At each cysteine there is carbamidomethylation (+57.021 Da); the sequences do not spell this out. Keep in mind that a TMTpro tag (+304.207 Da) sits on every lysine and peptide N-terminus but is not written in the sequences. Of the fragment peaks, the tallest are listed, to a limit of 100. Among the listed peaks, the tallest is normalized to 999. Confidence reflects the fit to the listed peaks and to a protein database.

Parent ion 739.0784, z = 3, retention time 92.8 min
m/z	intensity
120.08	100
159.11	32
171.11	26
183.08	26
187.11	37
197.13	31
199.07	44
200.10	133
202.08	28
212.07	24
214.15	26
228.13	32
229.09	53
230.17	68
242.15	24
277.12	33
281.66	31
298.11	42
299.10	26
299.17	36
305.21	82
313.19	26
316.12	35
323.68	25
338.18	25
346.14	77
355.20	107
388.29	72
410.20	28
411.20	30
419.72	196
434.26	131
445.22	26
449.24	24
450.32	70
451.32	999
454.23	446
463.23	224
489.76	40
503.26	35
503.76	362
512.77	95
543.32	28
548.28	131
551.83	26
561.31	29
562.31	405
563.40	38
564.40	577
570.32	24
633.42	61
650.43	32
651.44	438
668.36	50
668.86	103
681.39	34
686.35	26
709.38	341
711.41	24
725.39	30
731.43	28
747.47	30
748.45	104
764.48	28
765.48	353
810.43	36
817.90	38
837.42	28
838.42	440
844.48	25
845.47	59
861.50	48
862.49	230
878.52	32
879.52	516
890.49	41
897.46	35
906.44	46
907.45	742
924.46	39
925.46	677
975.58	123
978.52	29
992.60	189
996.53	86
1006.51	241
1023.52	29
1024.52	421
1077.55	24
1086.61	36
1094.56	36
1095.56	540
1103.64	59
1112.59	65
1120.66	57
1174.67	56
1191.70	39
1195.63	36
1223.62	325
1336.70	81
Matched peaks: Imm-F (120.08), internal SV-CO (159.11), internal VA (171.11), internal SV (187.11), internal AQ (200.10), internal NS (202.08), internal QL-CO (214.15), internal LN (228.13), internal NN (229.09), internal QL (242.15), internal FE (277.12), internal NNS-H2O (298.11), internal VAQ (299.17), tag ion (305.21), internal AQL (313.19), internal NNS (316.12), b1 (434.26), y1 (451.32), y7-H2O++ (551.83), b2 (562.31), y2 (564.40), y3-H2O (633.42), y3 (651.44), a3 (681.39), b3 (709.38), y4-H2O (747.47), y4-NH3 (748.45), y4 (765.48), a4 (810.43), b4 (838.42), y5-H2O (861.50), y5-NH3 (862.49), y5 (879.52), a5 (897.46), b5-H2O (907.45), b5 (925.46), y6-NH3 (975.58), y6 (992.60), a6 (996.53), b6-H2O (1006.51), b6 (1024.52), b7-H2O (1077.55), b7 (1095.56), y7-NH3 (1103.64), y7 (1120.66), y8-NH3 (1174.67), y8 (1191.70), a8 (1195.63), b8 (1223.62), b9 (1336.70)
Candidate: EQFESVAQLNNSLK
Conf.: firm
Other possibilities: n/a
Mods: only the fixed ones; Chemical formula: C85[13C]14H161N21[15N]4O31; Calculated monoisotopic mass: 2214.2141 Da; Mass error: -0.3 ppm; Matched intensity: 74%; Bonds covered: 13 of 13; Source protein: Nesprin-2 (SYNE2, Q8WXH0); Protein positions: 1988-2001; Precursor neutral mass: 2214.213 Da; Residues the ladder does not order: none

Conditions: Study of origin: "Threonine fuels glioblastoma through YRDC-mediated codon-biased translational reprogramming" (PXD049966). The sample derives from Homo sapiens. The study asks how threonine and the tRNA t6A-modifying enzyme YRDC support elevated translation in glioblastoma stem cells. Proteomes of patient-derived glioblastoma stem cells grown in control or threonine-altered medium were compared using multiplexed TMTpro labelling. enzyme=trypsin. Acquired on Orbitrap Fusion Lumos with HCD.